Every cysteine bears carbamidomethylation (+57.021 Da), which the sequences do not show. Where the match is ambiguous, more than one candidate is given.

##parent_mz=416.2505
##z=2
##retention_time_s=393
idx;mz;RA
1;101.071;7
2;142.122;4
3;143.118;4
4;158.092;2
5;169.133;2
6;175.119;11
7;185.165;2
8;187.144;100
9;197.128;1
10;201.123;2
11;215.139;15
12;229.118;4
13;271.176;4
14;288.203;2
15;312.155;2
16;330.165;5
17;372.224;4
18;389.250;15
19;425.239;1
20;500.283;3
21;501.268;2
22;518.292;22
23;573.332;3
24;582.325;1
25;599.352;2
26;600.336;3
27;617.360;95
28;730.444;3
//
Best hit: TIVETIR
Confidence: low, 60%
Other candidates: TLVETIR (very low, 35%); TLVETLR (very low, 5%)
Precursor neutral mass: 830.486 Da
Annotation for the leading candidate:
ion	m/z
y1-NH3	158.092
y1	175.119
a2	187.144
b2-H2O	197.128
internal-VE-CO	201.123
b2	215.139
internal-VE	229.118
y2-NH3	271.176
y2	288.203
internal-VET-H2O	312.155
internal-VET	330.165
y3-NH3	372.224
y3	389.250
b4-H2O	425.239
y4-H2O	500.283
y4-NH3	501.268
y4	518.292
y5-H2O	599.352
y5-NH3	600.336
y5	617.360
y6	730.444

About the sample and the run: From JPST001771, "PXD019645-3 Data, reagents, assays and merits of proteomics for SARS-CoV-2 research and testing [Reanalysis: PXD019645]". Experimental condition: material: cells. Peptides were produced with trypsin as the protease. Acquired on Orbitrap Fusion Lumos.